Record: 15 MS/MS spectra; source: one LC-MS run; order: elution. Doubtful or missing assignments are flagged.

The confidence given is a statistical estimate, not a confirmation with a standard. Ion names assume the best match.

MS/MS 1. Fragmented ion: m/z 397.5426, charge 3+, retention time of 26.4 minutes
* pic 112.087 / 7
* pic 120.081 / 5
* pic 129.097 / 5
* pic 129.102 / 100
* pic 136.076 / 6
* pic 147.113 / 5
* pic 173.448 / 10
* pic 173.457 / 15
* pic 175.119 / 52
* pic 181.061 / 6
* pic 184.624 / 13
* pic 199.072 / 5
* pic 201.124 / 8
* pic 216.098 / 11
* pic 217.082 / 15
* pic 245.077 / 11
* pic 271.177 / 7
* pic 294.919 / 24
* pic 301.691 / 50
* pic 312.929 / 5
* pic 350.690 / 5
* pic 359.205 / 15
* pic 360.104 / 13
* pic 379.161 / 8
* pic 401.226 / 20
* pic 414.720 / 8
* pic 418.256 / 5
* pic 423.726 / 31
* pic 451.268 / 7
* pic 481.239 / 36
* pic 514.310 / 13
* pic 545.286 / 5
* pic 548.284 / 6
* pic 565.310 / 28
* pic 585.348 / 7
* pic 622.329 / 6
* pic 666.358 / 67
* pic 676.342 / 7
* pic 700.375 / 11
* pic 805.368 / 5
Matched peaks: 175.12 (y(1) +R), 418.26 (y(3) +SR), 301.69 (y(5)^2 +AL), 359.21 (y(6)^2 +D), 423.73 (y(7)^2 +E), 481.24 (y(8)^2 +D), 545.29 (y(9)^2 +K), 401.23 (y(3)-NH3), 514.31 (y(4)-NH3), 585.35 (y(5)-NH3), 700.38 (y(6)-NH3), 350.69 (y(6)-NH3^2), 414.72 (y(7)-H2O^2), 360.10 (internal DED), 112.09 (imm. R-NH3)
Top hit: TKDEDALSRR 99%
Precursor neutral mass: 1189.606 Da
Order not shown by the fragments: A6-L7, S8-R9

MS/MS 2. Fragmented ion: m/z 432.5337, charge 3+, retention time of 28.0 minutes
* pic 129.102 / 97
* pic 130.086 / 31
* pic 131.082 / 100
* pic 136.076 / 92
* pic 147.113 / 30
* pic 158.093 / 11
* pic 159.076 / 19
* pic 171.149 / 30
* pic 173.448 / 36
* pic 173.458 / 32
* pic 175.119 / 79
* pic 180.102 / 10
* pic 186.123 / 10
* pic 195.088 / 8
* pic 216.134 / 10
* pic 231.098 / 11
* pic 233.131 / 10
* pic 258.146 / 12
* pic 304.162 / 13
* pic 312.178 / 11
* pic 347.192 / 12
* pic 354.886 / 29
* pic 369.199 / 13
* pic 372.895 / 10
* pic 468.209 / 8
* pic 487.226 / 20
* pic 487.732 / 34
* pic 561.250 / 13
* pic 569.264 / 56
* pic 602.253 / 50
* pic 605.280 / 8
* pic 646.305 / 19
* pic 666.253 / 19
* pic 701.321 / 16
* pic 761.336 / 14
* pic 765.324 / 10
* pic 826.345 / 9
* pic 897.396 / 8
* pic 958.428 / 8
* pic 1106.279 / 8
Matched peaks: 175.12 (y(1) +R), 312.18 (y(2) +H), 369.20 (y(3) +G), 646.31 (y(5) +NY), 761.34 (y(6) +D), 487.73 (y(8)^2 +GR), 569.26 (y(9)^2 +Y), 159.08 (b(2) +SA), 158.09 (y(1)-NH3), 131.08 (a(2)), 195.09 (internal GH), 136.08 (imm. Y)
Top hit: SAYGRDNYGHR 99%
Precursor neutral mass: 1294.579 Da
Order not shown by the fragments: S1-A2, G4-R5, N7-Y8

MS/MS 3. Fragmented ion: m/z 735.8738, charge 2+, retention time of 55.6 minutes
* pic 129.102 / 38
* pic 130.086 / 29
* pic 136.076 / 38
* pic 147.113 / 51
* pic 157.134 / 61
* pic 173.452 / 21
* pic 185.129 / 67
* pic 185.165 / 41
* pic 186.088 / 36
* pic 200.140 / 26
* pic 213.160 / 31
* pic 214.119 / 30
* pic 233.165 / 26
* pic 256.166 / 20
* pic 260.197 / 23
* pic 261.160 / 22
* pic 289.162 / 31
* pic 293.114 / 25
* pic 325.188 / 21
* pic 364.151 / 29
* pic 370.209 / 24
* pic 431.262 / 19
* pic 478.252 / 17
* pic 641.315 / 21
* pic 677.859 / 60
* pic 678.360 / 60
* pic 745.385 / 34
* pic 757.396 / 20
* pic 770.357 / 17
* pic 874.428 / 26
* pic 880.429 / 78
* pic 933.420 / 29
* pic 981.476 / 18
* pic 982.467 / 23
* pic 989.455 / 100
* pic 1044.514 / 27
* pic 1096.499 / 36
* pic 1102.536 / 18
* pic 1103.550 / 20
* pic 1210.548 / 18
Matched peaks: 147.11 (y(1) +K), 260.20 (y(2) +L), 677.86 (y(12)^2), 982.47 (b(9)), 1096.50 (b(10) +N), 1210.55 (b(11) +N), 129.10 (y(1)-H2O), 130.09 (y(1)-NH3), 678.36 (y(12)^2 isotope)
Top hit: DPNRVEEAANNLK as its M+1 isotope 90%
Precursor neutral mass: 1469.733 Da (M+1 peak)
Order not shown by the fragments: P2-A9
Probable second peptide in the scan: ALANIDEANENAVK (2+), giving 185.13 (b(2)), 256.17 (b(3)), 370.21 (b(4)), 431.26 (y(4)), 745.39 (y(7)), 874.43 (y(8)), 989.46 (y(9)), 1102.54 (y(10))

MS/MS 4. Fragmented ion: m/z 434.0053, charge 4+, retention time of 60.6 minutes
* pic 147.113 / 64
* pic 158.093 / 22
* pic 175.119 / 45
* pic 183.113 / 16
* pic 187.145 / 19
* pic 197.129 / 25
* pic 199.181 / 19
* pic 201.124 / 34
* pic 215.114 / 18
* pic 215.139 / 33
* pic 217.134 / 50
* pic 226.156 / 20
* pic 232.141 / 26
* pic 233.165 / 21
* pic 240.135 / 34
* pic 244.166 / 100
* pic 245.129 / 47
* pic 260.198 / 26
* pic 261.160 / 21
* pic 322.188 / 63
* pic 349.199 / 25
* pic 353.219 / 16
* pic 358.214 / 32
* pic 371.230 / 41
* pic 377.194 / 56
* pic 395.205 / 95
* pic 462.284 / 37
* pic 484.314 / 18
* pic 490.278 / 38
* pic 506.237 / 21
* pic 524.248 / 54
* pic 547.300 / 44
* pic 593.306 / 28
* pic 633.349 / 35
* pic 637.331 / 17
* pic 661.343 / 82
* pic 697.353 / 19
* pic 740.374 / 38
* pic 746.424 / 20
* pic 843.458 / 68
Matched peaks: 147.11 (y(1) +K), 260.20 (y(2) +L), 843.46 (y(7)), 371.23 (y(3)-H2O)
Top hit: YKPFLIKPNKDELK 60%
Precursor neutral mass: 1731.992 Da
Probable second peptide in the scan: RGYIGNLEYGR (3+), giving 175.12 (y(1)), 232.14 (y(2)), 377.19 (b(3)), 395.21 (y(3)), 490.28 (b(4)), 524.25 (y(4)), 547.30 (b(5)), 637.33 (y(5)), 661.34 (b(6))

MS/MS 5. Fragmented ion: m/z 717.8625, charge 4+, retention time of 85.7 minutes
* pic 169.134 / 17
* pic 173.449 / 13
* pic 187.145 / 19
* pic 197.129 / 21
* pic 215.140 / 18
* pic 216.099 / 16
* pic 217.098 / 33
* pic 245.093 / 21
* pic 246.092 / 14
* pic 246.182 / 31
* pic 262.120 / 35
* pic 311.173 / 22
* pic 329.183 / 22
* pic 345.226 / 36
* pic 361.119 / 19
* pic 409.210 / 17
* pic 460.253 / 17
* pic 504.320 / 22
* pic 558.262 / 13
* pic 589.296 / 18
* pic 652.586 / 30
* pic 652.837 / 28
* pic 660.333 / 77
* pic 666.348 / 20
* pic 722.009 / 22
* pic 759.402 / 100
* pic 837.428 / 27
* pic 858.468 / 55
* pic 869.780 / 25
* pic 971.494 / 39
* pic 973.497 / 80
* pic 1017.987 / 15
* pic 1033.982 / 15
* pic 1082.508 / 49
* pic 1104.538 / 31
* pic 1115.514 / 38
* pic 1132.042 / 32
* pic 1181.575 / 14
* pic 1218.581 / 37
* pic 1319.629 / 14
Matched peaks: 246.18 (y(2) +VK), 1104.54 (y(10)), 971.49 (y(17)^2), 837.43 (y(22)^3), 869.78 (y(23)^3 +P), 652.59 (y(23)^4), 262.12 (b(2) +FN), 245.09 (b(2)-NH3), 652.84 (y(23)^4 isotope)
Top hit: FNPPVDEKPEDLVQRADDTEEVVVK 60%
Precursor neutral mass: 2867.421 Da

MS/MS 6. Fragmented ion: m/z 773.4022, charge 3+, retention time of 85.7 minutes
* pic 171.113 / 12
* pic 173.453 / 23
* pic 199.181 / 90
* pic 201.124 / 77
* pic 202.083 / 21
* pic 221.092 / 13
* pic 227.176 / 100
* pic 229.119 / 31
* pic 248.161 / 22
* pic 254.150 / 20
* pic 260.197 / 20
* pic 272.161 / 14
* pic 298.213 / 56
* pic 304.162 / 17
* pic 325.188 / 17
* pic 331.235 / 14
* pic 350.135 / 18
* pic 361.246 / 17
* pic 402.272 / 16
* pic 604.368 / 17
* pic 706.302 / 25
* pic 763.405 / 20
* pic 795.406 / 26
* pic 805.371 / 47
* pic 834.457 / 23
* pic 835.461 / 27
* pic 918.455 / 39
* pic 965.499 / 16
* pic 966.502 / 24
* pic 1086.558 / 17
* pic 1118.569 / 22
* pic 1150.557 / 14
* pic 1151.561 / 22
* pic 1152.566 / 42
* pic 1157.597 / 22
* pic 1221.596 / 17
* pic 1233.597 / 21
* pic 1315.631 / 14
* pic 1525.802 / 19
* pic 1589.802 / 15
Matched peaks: 260.20 (y(2) +LK), 331.24 (y(3) +A), 402.27 (y(4) +A), 1150.56 (y(10)), 1221.60 (y(11) +A), 1589.80 (y(15)), 795.41 (y(15)^2), 227.18 (b(2) +IL), 298.21 (b(3) +A), 1086.56 (y(10)-CH4SO), 1157.60 (y(11)-CH4SO), 1525.80 (y(15)-CH4SO), 763.41 (y(15)-CH4SO^2), 966.50 (b(10)-H2O), 199.18 (a(2)), 254.15 (internal AVT-H2O), 272.16 (internal AVT)
Top hit: ILAVTAC(cam)PTGIAHTYM(ox)AEAALK 90%
Precursor neutral mass: 2317.185 Da
Order not shown by the fragments: V4-C7, P8-I11, H13-E18, L21-K22
Probable second peptide in the scan: DLYGEMTESGVITK (2+), giving 229.12 (b(2)), 248.16 (y(2)), 361.25 (y(3)), 604.37 (y(6)), 834.46 (y(8)), 965.50 (y(9)), 1151.56 (y(11))

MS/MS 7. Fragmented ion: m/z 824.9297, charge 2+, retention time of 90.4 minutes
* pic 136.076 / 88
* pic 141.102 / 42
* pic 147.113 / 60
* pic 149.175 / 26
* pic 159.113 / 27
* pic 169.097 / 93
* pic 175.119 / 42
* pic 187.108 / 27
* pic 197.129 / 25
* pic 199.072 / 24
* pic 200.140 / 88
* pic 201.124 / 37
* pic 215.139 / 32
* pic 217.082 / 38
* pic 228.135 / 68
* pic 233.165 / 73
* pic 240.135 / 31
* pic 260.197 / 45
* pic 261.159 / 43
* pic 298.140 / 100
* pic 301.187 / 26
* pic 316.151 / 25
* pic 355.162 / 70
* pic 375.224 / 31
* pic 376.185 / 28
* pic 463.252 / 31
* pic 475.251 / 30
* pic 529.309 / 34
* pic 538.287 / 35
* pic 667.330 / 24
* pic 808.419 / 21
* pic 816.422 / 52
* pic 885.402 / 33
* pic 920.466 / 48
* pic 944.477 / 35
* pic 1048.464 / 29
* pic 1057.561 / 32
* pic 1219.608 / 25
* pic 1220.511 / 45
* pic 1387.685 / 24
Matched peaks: 147.11 (y(1) +K), 261.16 (y(2) +N), 376.19 (y(3) +D), 475.25 (y(4) +V), 808.42 (y(7) +YAV), 228.14 (b(2) +NI), 200.14 (a(2)), 816.42 (precursor-NH3^2), 136.08 (imm. Y)
Top hit: NIENSVAIYAVVDNK 85%; alternatively FLDSQLQGQLEVDR as its M+1 isotope 10%
More than one sequence is compatible with the scan.
Precursor neutral mass: 1647.845 Da
Order not shown by the fragments: N1-I2, E3-I8, Y9-V11

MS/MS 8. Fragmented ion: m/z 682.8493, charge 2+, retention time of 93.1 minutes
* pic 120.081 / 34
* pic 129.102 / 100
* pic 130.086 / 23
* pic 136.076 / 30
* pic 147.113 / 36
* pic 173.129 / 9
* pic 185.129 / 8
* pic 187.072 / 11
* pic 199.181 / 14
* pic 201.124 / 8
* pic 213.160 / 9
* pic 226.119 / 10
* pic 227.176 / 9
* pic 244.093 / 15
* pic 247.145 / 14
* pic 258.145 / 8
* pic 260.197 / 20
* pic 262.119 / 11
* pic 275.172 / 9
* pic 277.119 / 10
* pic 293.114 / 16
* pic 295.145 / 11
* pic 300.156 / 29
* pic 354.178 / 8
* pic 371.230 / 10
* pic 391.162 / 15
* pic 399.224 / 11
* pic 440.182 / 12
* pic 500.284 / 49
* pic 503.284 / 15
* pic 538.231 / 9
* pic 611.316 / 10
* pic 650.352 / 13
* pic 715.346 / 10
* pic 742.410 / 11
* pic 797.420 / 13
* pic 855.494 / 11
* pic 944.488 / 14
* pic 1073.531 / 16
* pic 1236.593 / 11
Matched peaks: 147.11 (y(1) +K), 260.20 (y(2) +I), 503.28 (y(4) +NE), 650.35 (y(5) +F), 797.42 (y(6) +F), 944.49 (y(7) +F), 1073.53 (y(8) +E), 1236.59 (y(9) +Y), 715.35 (b(5)), 129.10 (y(1)-H2O), 130.09 (y(1)-NH3), 371.23 (y(3)-H2O), 391.16 (internal FNE), 440.18 (internal YEF), 538.23 (internal FFNE), 120.08 (imm. F), 136.08 (imm. Y)
Top hit: KYEFFFNEIK 99%
Precursor neutral mass: 1363.684 Da
Order not shown by the fragments: N7-E8

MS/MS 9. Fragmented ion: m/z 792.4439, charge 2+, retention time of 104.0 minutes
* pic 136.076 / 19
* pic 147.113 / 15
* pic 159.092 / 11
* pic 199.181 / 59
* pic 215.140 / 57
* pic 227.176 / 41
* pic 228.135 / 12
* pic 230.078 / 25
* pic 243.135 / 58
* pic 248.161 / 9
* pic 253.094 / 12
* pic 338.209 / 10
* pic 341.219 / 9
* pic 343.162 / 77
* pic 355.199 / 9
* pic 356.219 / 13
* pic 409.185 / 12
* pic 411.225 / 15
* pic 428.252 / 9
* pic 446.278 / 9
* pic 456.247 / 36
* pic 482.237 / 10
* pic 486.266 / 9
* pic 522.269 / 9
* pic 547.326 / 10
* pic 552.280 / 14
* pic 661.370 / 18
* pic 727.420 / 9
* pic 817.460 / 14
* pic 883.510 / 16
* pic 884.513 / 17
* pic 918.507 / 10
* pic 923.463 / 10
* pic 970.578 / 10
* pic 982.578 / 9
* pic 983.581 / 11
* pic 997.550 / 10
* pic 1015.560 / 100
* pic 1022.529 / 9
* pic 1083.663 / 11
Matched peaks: 147.11 (y(1) +K), 446.28 (y(3) +WL), 547.33 (y(4) +T), 661.37 (y(5) +N), 817.46 (y(7) +GV), 918.51 (y(8) +T), 1015.56 (y(9) +P), 227.18 (b(2) +IL), 341.22 (b(3) +N), 456.25 (b(4) +D), 997.55 (y(9)-H2O), 199.18 (a(2)), 428.25 (a(4)), 228.14 (internal LN), 230.08 (internal ND), 343.16 (internal LND), 355.20 (internal PTGV), 159.09 (imm. W)
Top hit: ILNDLPTGVNTWLK 50%; alternatively LLNDLPTGVNTWLK 50%
I/L variants: identical fragment masses.
Precursor neutral mass: 1582.873 Da

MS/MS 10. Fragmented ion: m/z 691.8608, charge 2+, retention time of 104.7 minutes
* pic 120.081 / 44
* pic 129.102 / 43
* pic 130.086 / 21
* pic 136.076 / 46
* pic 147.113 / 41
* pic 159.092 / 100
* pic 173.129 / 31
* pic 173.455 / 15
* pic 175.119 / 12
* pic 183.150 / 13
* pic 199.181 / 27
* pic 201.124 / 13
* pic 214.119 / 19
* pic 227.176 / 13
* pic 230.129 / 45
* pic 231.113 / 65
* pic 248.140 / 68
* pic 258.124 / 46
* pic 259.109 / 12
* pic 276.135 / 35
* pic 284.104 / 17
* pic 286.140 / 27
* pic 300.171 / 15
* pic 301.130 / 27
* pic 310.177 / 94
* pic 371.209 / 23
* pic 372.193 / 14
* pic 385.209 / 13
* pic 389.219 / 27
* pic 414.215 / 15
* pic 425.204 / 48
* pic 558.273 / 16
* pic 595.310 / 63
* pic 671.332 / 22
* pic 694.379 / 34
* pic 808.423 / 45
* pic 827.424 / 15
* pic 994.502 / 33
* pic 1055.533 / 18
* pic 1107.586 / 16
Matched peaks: 147.11 (y(1) +K), 310.18 (y(2) +Y), 425.20 (y(3) +D), 595.31 (y(5) +GI), 694.38 (y(6) +V), 808.42 (y(7) +N), 994.50 (y(8) +W), 1107.59 (y(9) +L), 276.14 (b(2) +QF), 389.22 (b(3) +L), 129.10 (y(1)-H2O), 130.09 (y(1)-NH3), 258.12 (b(2)-H2O), 259.11 (b(2)-NH3), 371.21 (b(3)-H2O), 372.19 (b(3)-NH3), 558.27 (b(4)-NH3), 671.33 (b(5)-H2O), 827.42 (b(7)-H2O), 1055.53 (b(9)-H2O), 248.14 (a(2)), 214.12 (internal NV), 286.14 (internal GID), 300.17 (internal LW), 301.13 (internal WN), 385.21 (internal VGID), 414.22 (internal LWN), 120.08 (imm. F), 136.08 (imm. Y), 159.09 (imm. W)
Top hit: QFLWNVGIDYK 99%
Precursor neutral mass: 1381.707 Da
Order not shown by the fragments: Q1-F2, G7-I8

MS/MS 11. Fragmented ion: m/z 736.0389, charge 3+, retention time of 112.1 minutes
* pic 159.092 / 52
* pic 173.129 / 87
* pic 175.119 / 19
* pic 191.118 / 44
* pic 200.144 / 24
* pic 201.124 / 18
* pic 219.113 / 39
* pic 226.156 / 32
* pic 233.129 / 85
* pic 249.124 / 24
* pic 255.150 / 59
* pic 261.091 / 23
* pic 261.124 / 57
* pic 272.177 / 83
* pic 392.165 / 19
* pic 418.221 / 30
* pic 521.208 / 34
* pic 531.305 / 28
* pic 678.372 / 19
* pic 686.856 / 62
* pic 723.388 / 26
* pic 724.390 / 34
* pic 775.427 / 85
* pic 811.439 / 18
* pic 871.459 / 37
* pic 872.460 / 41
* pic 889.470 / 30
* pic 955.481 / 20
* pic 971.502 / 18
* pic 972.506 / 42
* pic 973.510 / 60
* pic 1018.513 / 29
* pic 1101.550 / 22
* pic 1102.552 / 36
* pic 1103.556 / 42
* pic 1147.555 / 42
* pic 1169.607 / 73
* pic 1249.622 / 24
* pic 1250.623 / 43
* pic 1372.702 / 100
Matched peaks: 175.12 (y(1) +R), 418.22 (y(3) +GW), 531.31 (y(4) +L), 678.37 (y(5) +F), 775.43 (y(6) +P), 889.47 (y(7) +N), 1018.51 (y(8) +E), 1147.56 (y(9) +E), 1372.70 (y(11) +PK), 686.86 (y(11)^2), 201.12 (b(2) +SL), 173.13 (a(2)), 1103.56 (precursor^2), 392.17 (internal PYM), 521.21 (internal PYME), 159.09 (imm. W)
Top hit: SLPYMELPKEENPFLGWR 99%
Precursor neutral mass: 2205.095 Da
Order not shown by the fragments: S1-L2, P3-L7, P8-K9, G16-W17

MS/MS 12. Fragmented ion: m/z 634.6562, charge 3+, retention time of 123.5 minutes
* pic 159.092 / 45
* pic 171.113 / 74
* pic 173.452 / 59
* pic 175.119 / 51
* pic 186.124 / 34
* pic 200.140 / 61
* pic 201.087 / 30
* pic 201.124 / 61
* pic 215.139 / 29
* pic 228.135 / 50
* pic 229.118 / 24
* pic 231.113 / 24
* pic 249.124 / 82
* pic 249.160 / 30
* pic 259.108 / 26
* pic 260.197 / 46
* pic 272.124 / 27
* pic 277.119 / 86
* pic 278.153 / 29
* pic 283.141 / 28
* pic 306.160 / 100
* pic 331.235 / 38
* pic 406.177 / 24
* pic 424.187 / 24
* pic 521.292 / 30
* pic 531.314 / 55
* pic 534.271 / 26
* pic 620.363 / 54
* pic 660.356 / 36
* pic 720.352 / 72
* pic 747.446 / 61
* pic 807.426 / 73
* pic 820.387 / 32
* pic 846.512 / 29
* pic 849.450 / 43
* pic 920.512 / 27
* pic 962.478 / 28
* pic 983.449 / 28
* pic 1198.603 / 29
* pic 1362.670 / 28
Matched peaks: 175.12 (y(1) +R), 306.16 (y(2) +M), 534.27 (y(4) +ID), 720.35 (y(5) +W), 962.48 (y(7) +EI), 228.14 (b(2) +IN), 200.14 (a(2)), 159.09 (imm. W)
Top hit: INLENNELEIWIDMR 90%
Precursor neutral mass: 1900.947 Da
Order not shown by the fragments: I1-N2, L3-L8, E9-I10, I12-D13

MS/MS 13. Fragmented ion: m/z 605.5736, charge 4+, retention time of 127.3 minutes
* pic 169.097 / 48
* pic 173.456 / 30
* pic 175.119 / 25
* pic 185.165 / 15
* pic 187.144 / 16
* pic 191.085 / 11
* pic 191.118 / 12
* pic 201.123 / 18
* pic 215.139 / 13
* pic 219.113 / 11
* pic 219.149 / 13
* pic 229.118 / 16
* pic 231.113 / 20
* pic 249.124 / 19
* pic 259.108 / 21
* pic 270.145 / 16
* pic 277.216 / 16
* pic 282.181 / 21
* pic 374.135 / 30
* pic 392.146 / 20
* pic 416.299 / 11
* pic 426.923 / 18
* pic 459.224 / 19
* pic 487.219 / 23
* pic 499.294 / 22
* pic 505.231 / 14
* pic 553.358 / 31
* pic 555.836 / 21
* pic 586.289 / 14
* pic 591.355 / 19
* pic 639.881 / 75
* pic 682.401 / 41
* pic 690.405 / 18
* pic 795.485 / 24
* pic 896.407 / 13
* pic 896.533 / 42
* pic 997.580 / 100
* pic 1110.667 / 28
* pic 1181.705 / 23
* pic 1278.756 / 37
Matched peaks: 175.12 (y(1) +R), 416.30 (y(3) +IK), 553.36 (y(4) +H), 682.40 (y(5) +E), 795.49 (y(6) +I), 896.53 (y(7) +T), 997.58 (y(8) +T), 499.29 (y(8)^2), 1110.67 (y(9) +I), 555.84 (y(9)^2), 1181.71 (y(10) +A), 591.36 (y(10)^2), 1278.76 (y(11) +P), 639.88 (y(11)^2), 426.92 (y(11)^3), 690.41 (y(12)^2 +T), 392.15 (b(3) +EFD), 505.23 (b(4) +L), 259.11 (b(2)-H2O), 374.14 (b(3)-H2O), 487.22 (b(4)-H2O), 586.29 (b(5)-H2O), 249.12 (a(2)), 169.10 (internal PA), 187.14 (internal IT-CO), 191.12 (internal FA-CO), 201.12 (internal DL-CO), 215.14 (internal IT), 219.11 (internal FA), 229.12 (internal DL), 270.15 (internal TPA), 282.18 (internal PAI)
Top hit: EFDLVFASMTPAITTIEHIKR 99%
Precursor neutral mass: 2418.265 Da
Order not shown by the fragments: E1-D3, V5-M9, I19-K20

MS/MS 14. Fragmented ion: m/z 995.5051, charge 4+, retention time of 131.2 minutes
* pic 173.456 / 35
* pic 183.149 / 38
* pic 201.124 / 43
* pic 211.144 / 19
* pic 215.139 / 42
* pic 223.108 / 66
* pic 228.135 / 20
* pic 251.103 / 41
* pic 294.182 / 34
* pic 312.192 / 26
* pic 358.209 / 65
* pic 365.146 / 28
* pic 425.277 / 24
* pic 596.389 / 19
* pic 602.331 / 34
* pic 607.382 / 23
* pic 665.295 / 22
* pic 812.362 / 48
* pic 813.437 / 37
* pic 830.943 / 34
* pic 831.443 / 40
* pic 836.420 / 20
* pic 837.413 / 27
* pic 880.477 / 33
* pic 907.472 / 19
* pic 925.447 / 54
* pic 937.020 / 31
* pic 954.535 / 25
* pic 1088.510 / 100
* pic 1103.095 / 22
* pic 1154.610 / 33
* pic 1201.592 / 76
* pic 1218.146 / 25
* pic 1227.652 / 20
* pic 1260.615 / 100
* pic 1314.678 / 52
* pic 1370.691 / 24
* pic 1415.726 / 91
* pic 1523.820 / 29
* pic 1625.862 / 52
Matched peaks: 1260.62 (y(11)), 228.14 (b(2) +IN), 596.39 (b(5) +RVI), 954.54 (b(8) +TEQ), 1523.82 (b(13)), 830.94 (b(14)^2 +H), 880.48 (b(15)^2 +V), 937.02 (b(16)^2 +I), 1103.10 (b(19)^2 +FAN), 1218.15 (b(21)-H2O^2), 831.44 (b(14)^2 isotope)
Top hit: INRVITEQVNNLEHVIFANFTHEPAAELC(cam)EELTK 90%
Precursor neutral mass: 3977.991 Da
Order not shown by the fragments: I1-N2, R3-I5, T6-Q8, V9-E13, F17-N19, F20-E23, P24-K34

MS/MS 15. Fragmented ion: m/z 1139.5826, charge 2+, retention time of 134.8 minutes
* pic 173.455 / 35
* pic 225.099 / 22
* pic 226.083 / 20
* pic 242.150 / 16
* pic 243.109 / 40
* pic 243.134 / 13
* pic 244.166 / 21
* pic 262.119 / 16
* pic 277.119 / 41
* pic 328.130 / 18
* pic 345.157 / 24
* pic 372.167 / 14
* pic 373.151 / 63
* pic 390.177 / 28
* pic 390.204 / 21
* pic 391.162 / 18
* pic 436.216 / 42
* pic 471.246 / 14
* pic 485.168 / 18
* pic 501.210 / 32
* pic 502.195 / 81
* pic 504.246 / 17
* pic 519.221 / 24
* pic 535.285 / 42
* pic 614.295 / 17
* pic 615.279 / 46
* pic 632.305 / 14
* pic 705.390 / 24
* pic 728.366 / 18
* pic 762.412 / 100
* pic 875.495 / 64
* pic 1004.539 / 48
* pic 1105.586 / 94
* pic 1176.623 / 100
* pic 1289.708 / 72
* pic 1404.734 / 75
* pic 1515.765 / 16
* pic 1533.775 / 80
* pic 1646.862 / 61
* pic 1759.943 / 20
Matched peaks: 436.22 (y(4)), 535.29 (y(5) +V), 705.39 (y(7) +GI), 762.41 (y(8) +G), 875.50 (y(9) +I), 1004.54 (y(10) +E), 1105.59 (y(11) +T), 1176.62 (y(12) +A), 1289.71 (y(13) +L), 1404.73 (y(14) +D), 1533.78 (y(15) +E), 1646.86 (y(16) +L), 1759.94 (y(17) +L), 243.11 (b(2) +QN), 390.18 (b(3) +F), 519.22 (b(4) +E), 632.31 (b(5) +L), 1515.77 (y(15)-H2O), 225.10 (b(2)-H2O), 226.08 (b(2)-NH3), 372.17 (b(3)-H2O), 373.15 (b(3)-NH3), 501.21 (b(4)-H2O), 502.20 (b(4)-NH3), 614.30 (b(5)-H2O), 615.28 (b(5)-NH3), 728.37 (b(6)-NH3), 243.13 (internal EL), 262.12 (internal NF), 277.12 (internal FE), 390.20 (internal FEL), 391.16 (internal NFE), 471.25 (internal LLED), 504.25 (internal NFEL)
Top hit: QNFELLEDLATEIGGIVSSSR 99%
Precursor neutral mass: 2277.151 Da
Order not shown by the fragments: Q1-N2, G15-I16, S18-R21

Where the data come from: Species sampled: Fusobacterium nucleatum subsp. nucleatum ATCC 23726. Experimental condition: strain: ATCC 23726; material: cells; genome: NZ_CP028109.1. The protease here was trypsin. Spectra were acquired by HCD fragmentation; the instrument was Orbitrap Fusion.